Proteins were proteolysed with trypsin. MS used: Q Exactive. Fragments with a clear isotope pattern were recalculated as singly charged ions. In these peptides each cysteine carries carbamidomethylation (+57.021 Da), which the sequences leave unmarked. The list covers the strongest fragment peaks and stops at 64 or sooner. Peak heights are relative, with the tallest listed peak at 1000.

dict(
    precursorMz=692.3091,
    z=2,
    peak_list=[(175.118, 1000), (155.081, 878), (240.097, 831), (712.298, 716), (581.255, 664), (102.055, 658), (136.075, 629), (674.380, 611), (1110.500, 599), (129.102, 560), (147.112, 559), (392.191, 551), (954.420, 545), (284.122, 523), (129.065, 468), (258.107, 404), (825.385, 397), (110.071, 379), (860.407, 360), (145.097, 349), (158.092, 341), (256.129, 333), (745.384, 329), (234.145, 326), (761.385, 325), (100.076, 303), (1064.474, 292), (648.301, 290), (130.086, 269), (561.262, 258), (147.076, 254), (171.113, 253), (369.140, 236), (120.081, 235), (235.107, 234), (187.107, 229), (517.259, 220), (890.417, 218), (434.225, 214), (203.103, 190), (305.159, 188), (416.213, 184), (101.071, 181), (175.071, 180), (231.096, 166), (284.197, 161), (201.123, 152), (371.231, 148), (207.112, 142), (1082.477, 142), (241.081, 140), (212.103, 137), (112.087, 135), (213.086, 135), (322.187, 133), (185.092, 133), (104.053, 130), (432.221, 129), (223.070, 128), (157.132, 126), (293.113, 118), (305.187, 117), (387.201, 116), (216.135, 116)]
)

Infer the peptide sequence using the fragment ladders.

The precursor has m/z 692.3091 and charge 2+, which gives a neutral mass of 1382.604 Da.

y ladder, read from the C-terminal end, beginning with water plus a proton (19.018):
y1 147.112: +128.094 = K
y2 234.145: +87.033 = S
y3 305.187: +71.042 = A
y4 434.225: +129.038 = E
y5 581.255: +147.030 = M(+15.99)
y6 712.298: +131.043 = M
y7 825.385: +113.087 = L/I
y8 954.420: +129.035 = E
y9 1082.477: +128.057 = Q
Delta mass, final y ion to intact peptide (MH+): 301.13 = an open gap

Partial sequence: [301.13 Da]QELMM[+15.9949]EASK. I and L are not distinguished.

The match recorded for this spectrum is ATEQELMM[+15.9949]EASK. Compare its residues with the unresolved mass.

ATE accounts for the 301.13 gap (calc. 301.127).
Whole peptide: calculated 1382.606 Da, measured 1382.604.

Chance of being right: 95%
Matched peaks: 155.081 b2-H2O, 712.298 y6, 581.255 y5, 102.055 imm. E, 129.102 y1-H2O, 147.112 y1, 954.420 y8, 284.122 b3-H2O, 825.385 y7, 145.097 a2, 234.145 y2, 761.385 y7-CH4SO, 1064.474 y9-H2O, 648.301 y6-CH4SO, 130.086 y1-NH3, 517.259 y5-CH4SO, 434.225 y4, 416.213 y4-H2O, 101.071 imm. Q, 1082.477 y9, 104.053 imm. M, 305.187 y3, 216.135 y2-H2O